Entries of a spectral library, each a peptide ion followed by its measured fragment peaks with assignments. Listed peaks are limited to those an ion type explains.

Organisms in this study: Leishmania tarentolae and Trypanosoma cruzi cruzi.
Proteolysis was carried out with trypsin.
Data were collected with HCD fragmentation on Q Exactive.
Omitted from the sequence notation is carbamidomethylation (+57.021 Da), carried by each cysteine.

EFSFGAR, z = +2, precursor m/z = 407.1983
60.045/27 "immonium S"
84.045/12 "immonium E-H2O"
101.071/2 "int(GA-CO)"
102.055/11 "a1"
112.087/2 "immonium R-NH3"
120.081/100 "immonium F"
129.066/2 "int(GA)"
158.092/6 "y1-NH3"
175.119/23 "y1"
205.097/2 "int(FG)"
207.113/28 "int(FS-CO)"
225.625/2 "y4^2"
229.130/3 "y2-NH3"
235.108/7 "int(FS)"
246.156/8 "y2"
249.124/37 "a2"
259.108/11 "b2-H2O"
277.118/3 "b2"
286.151/9 "y3-NH3"
292.130/3 "int(SFG)"
303.178/86 "y3"
346.140/6 "b3-H2O"
433.219/2 "y4-NH3"
450.246/35 "y4"
519.269/3 "y5-H2O"
520.254/1 "y5-NH3"
537.279/52 "y5"
684.346/2 "y6"
Estimated confidence: 99%

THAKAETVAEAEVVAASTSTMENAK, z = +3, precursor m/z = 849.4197
201.086/28 "int(AE)"
239.114/36 "b2"
272.122/14 "int(AEA)"
300.155/20 "int(VAE)"
332.194/34 "y3"
461.235/26 "y4"
555.283/16 "b11^2"
619.800/33 "b12^2"
669.333/19 "b13^2"
693.318/24 "y6"
780.354/35 "y7"
838.438/29 "b8"
881.405/53 "y8"
968.437/100 "y9"
1038.540/16 "b10"
1039.469/89 "y10"
1110.520/82 "y11"
1209.587/61 "y12"
Estimated confidence: 99%

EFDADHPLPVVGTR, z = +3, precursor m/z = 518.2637
110.072/57 "immonium H"
120.081/78 "immonium F"
158.092/9 "y1-NH3"
159.076/5 "int(GT)"
169.134/30 "int(PV-CO)"
175.119/22 "y1"
183.149/10 "int(PL-CO)"
187.072/4 "int(DA)"
197.128/12 "int(PV)"
211.145/3 "int(PL)"
225.098/9 "int(DH-CO)"
235.119/9 "int(HP)"
249.123/41 "a2"
253.093/17 "int(DH)"
259.108/25 "b2-H2O"
259.139/4 "y2-NH3"
276.166/3 "y2"
296.198/3 "int(PVV)"
316.161/7 "y3-NH3"
324.131/12 "int(ADH)"
333.188/51 "y3"
348.203/4 "int(HPL)"
350.145/4 "int(DHP)"
374.135/19 "b3-H2O"
415.228/6 "y4-NH3"
432.257/100 "y4"
439.158/20 "int(DADH)"
445.171/2 "b4-H2O"
531.326/30 "y5"
611.354/3 "y6-NH3"
628.378/69 "y6"
697.259/23 "b6-H2O"
741.464/9 "y7"
794.309/10 "b7-H2O"
838.515/66 "y8"
907.395/46 "b8-H2O"
1103.516/8 "b10-H2O"
Estimated confidence: 99%